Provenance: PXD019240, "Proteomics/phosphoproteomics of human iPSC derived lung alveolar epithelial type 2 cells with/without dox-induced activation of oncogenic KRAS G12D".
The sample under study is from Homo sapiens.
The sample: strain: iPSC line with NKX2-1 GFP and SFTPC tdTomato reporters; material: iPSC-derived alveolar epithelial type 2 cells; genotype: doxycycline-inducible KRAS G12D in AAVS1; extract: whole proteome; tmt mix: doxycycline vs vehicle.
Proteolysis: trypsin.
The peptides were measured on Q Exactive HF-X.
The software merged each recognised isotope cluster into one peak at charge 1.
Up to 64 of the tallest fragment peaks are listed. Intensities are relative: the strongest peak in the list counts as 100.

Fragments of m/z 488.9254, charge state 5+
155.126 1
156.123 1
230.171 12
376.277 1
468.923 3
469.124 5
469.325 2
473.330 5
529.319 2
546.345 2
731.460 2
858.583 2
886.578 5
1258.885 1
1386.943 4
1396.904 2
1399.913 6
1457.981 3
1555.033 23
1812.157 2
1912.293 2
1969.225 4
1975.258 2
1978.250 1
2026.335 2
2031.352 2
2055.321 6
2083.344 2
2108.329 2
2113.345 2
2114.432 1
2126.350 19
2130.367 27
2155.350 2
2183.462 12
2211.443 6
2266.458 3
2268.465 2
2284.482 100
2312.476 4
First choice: (tmt)-AK(succ)K(tmt)PAGAAK(tmt)K(tmt)PK(tmt)
Confidence in the match: 85%
Other possibilities: none
Modifications: a TMT 6/10/11-plex tag on the N-terminus, succinylation on K2, a TMT 6/10/11-plex tag on K3, a TMT 6/10/11-plex tag on K9, a TMT 6/10/11-plex tag on K10 and a TMT 6/10/11-plex tag on K12
Calculated monoisotopic mass: 2439.5915 Da
Intensity explained: 21%
Observed mass: 2439.591 Da
Order not fixed by the main ion series: A1-K2, G6-A7, A8-K10
Identified fragments:
| m/z | ion |
|---|---|
| 376.277 | y1 |
| 473.330 | y2 |
| 1258.885 | y5 |
| 1386.943 | y7 |
| 1457.981 | y8 |
| 1555.033 | y9 |
| 1912.293 | y10 |
| 529.319 | b2 |
| 886.578 | b3 |
| 858.583 | a3 |
| 230.171 | cleaved tag |